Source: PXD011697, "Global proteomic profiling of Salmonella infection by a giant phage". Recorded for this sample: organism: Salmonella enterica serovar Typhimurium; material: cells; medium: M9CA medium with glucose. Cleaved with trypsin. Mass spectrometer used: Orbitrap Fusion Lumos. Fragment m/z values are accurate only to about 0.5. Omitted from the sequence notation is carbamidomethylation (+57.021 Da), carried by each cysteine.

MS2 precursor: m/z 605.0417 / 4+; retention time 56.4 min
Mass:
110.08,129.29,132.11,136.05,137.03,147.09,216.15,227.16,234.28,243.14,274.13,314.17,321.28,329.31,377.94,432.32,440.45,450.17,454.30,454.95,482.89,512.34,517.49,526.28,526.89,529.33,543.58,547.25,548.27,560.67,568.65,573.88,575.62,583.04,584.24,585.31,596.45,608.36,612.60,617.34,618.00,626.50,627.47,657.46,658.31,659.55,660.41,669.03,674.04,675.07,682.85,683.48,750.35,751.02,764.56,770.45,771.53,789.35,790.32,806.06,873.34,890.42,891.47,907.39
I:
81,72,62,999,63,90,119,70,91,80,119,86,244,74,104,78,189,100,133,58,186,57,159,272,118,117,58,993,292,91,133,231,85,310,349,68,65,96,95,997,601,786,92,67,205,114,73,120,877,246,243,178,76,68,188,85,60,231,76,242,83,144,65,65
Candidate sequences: {"RPTNDWHGSLSLYTNQPESSK": "99%"}
PTMs: none
Molecular formula: C104H157N31O36
Error: -1.3 ppm
Matched intensity: 70%
Bond coverage: 14 of 20
Measured neutral mass: 2416.138 Da
Labelled peaks: imm. H 110.08, imm. Y 136.05, y1+ 147.09, y2-H2O+ 216.15, y5++ 274.13, y3+ 321.28, y4+ 450.17, b7++ 454.30, b8++ 482.89, b9++ 526.28, y5+ 547.25, y5+ iso1 548.27, b10-H2O++ 573.88, b10++ 583.04, b5+ 584.24, b5+ iso1 585.31, b11-H2O++ 617.34, b11++ 626.50, y6-NH3+ 658.31, b12-H2O++ 674.04, b12++ 682.85, b13++ 764.56, b6+ 770.45, y7+ 789.35, y7+ iso1 790.32, b14-H2O++ 806.06, y8-NH3+ 873.34, y8+ 890.42, y8+ iso1 891.47, b7+ 907.39